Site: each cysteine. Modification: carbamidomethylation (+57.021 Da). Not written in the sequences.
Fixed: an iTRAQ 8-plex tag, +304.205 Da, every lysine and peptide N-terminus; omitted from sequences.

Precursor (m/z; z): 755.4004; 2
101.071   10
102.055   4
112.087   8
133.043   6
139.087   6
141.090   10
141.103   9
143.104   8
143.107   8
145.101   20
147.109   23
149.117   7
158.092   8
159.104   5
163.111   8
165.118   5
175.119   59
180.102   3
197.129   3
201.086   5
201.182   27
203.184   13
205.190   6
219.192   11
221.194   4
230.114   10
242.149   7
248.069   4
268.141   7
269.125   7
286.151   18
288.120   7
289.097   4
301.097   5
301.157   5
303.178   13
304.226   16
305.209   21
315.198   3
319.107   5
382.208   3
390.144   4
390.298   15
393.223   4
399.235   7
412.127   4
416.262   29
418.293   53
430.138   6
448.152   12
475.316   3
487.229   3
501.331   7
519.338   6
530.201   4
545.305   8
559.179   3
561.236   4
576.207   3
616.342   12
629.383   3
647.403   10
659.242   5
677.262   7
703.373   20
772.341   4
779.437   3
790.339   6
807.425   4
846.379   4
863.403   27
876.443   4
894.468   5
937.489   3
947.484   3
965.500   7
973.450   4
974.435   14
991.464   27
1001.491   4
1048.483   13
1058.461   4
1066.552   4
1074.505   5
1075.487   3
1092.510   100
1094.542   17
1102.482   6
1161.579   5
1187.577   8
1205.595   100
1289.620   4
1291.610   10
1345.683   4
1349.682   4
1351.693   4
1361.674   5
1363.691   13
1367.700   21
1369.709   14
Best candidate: ITQCSAEIQR
Estimated confidence: 99%
Calculated mass: 1508.7924 Da
Mass error: -4.1 ppm
Cleavages seen: 9 of 9
Measured neutral mass: 1508.786 Da
Residues the ladder does not order: none
Interpreted peaks:
y1: 175.119
y2: 303.178
y3: 416.262
y4: 545.305
y5: 616.342
y6: 703.373
y7: 863.403
y8: 991.464
y9: 1092.510
b1: 418.293
b3: 647.403
b5: 894.468
b6: 965.500
b7: 1094.542
y1-NH3: 158.092
y2-NH3: 286.151
y3-NH3: 399.235
y7-NH3: 846.379
y8-H2O: 973.450
y8-NH3: 974.435
y8-H2O++: 487.229
y9-H2O: 1074.505
y9-NH3: 1075.487
b2-H2O: 501.331
b6-H2O: 947.484
a1: 390.298
a7: 1066.552
internal AE: 201.086
internal TQ: 230.114
internal IQ: 242.149
internal CS: 248.069
internal SAE: 288.120
internal QC: 289.097
internal CSA-H2O: 301.097
internal CSA: 319.107
internal TQC: 390.144
internal CSAE: 448.152
Imm-Q: 101.071
Imm-E: 102.055
Imm-R-NH3: 112.087
Imm-C(cam): 133.043

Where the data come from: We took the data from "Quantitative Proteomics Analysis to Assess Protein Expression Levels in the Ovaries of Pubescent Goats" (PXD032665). organism=Capra hircus. Proteolytic enzyme: trypsin. Analysis was carried out on Q Exactive HF.